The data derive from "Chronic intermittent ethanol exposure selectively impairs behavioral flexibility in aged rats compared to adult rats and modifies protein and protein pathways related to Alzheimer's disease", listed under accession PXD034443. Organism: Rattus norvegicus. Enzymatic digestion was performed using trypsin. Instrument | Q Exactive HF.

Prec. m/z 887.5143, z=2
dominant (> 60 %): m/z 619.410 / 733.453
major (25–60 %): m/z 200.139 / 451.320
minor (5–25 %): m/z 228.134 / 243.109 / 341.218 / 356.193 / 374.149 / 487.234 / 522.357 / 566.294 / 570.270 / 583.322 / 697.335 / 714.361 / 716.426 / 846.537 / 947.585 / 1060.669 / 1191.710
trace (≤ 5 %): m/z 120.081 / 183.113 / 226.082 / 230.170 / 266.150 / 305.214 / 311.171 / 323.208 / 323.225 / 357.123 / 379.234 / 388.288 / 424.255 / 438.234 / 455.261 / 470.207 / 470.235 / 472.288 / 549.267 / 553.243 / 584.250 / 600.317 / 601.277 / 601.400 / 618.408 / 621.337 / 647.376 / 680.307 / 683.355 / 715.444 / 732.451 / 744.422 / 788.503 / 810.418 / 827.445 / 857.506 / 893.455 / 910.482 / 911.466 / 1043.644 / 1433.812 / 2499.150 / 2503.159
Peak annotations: [(451.320, "y1 +K[+304.2071]"), (522.357, "y2 +A"), (619.410, "y3 +P"), (733.453, "y4 +N"), (846.537, "y5 +I"), (947.585, "y6 +T"), (1060.669, "y7 +L"), (1191.710, "y8 +M"), (1433.812, "y10 +NQ"), (228.134, "b2 +NL"), (341.218, "b3 +I"), (455.261, "b4 +N"), (583.322, "b5 +Q"), (714.361, "b6 +M"), (827.445, "b7 +L"), (601.400, "y3-18"), (715.444, "y4-18"), (716.426, "y4-17"), (1043.644, "y7-17"), (323.208, "b3-18"), (438.234, "b4-17"), (566.294, "b5-17"), (697.335, "b6-17"), (810.418, "b7-17"), (910.482, "b8-18"), (911.466, "b8-17"), (200.139, "a2"), (243.109, "internal NQ"), (356.193, "internal INQ"), (374.149, "internal NQM"), (487.234, "internal INQM"), (305.214, "tag ion")]
Hits: {"NLINQMLTINPAK[+304.2071]": "99%"}
Chemical formula: C72[13C]7H137N19[15N]2O22S
Mass error: -0.2 ppm
Share of listed intensity explained: 83%
Precursor neutral mass: 1773.014 Da
Residues the ladder does not order: N1-L2